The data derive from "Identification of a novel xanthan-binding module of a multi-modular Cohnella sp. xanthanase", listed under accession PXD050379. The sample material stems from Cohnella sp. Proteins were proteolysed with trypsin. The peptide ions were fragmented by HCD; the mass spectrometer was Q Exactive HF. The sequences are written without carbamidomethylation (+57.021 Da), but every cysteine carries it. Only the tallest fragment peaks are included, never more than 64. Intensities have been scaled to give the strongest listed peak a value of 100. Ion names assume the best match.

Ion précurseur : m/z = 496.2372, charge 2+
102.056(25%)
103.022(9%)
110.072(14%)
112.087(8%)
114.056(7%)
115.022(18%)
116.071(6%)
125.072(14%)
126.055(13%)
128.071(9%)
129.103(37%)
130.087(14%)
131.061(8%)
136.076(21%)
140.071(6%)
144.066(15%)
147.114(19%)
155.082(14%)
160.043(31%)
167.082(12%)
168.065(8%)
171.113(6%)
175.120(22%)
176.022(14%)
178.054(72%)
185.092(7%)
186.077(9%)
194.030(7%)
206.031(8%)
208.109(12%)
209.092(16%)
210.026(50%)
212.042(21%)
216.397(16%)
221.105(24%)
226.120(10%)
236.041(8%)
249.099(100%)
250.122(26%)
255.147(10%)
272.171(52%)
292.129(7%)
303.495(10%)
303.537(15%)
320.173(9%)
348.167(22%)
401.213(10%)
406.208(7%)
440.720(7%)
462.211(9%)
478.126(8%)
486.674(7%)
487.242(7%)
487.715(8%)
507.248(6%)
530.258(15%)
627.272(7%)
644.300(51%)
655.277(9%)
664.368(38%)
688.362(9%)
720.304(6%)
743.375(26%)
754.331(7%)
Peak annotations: imm E (102.056) | imm H (110.072) | imm R-17 (112.087) | y1 (175.120) | a2 (221.105) | b2 (249.099) | y2-17 (255.147) | y2 (272.171) | a3 (320.173) | b3 (348.167) | y3 (401.213) | y7^2 (440.720) | b4 (462.211) | precursor-17^2 (487.715) | y4 (530.258) | y5-17 (627.272) | y5 (644.300) | b6 (720.304) | y6 (743.375)
Rank 1: (-17.03)-QHVNEEPR - 99%
PTMs: cyclisation to pyroglutamate on the N-terminus; Molecular formula: C41H62N14O15; Monoisotopic mass: 990.4519 Da; From protein: YqzM family protein (KB449_05155, A0ABT6TER7)